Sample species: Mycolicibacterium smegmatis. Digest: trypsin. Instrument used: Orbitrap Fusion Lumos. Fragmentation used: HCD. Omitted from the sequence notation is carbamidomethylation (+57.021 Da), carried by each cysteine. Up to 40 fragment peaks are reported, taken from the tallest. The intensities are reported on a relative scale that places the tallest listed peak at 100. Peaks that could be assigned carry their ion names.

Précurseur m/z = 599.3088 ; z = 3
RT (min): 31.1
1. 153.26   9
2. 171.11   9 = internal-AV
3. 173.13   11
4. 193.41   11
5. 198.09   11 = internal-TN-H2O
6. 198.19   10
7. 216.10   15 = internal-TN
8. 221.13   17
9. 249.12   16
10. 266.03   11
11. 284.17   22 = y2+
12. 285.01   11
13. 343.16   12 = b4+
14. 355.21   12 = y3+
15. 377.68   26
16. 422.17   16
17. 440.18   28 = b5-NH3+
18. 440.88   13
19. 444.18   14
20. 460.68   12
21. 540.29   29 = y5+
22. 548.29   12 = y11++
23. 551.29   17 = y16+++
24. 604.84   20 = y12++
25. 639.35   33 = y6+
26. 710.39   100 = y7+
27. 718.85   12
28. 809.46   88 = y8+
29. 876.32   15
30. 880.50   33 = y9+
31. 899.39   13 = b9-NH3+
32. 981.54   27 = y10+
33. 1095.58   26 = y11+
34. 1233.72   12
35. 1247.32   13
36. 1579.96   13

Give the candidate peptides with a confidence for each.
SGPTNMINTAVAVNAAHK (0.99)